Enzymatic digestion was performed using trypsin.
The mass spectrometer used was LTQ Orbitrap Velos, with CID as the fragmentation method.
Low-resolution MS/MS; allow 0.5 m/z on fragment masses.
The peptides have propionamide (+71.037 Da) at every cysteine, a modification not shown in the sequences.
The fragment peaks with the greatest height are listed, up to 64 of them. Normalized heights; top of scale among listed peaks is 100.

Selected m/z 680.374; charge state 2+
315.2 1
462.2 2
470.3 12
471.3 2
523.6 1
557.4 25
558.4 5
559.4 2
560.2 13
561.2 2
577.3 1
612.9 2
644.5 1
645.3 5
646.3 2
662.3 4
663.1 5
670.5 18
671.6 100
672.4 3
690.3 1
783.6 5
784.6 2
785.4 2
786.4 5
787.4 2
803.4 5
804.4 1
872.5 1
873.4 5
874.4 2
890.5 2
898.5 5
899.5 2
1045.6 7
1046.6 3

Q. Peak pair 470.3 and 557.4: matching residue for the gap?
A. Observed 87.1, residue mass 87.0, matched to serine (S).

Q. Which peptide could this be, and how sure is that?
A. QWFDLLSPVVR
Assignment confidence: 99%
Runners-up: nothing close

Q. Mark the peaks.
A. 315.2 -> b2+, 462.2 -> b3+, 470.3 -> y4+, 471.3 -> y4+ 13C, 557.4 -> y5+, 558.4 -> y5+ 13C, 560.2 -> b4-NH3+, 561.2 -> b4-NH3+ 13C, 577.3 -> b4+, 662.3 -> a5+, 670.5 -> y6+, 671.6 -> p-H2O++, 690.3 -> b5+, 783.6 -> y7+, 784.6 -> y7+ 13C, 786.4 -> b6-NH3+, 787.4 -> b6-NH3+ 13C, 803.4 -> b6+, 804.4 -> b6+ 13C, 872.5 -> b7-H2O+, 873.4 -> b7-NH3+, 874.4 -> b7-NH3+ 13C, 890.5 -> b7+, 898.5 -> y8+, 899.5 -> y8+ 13C, 1045.6 -> y9+, 1046.6 -> y9+ 13C

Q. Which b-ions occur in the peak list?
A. b2, b3, b4, b5, b6 and b7.

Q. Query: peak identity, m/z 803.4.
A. At m/z 803.4 the ion is b6+, which denotes the first 6 residues (QWFDLL), charge 1+.

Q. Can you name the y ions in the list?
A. y4, y5, y6, y7, y8 and y9.

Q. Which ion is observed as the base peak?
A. m/z 671.6 is identified as p-H2O++, representing the whole peptide after loss of water.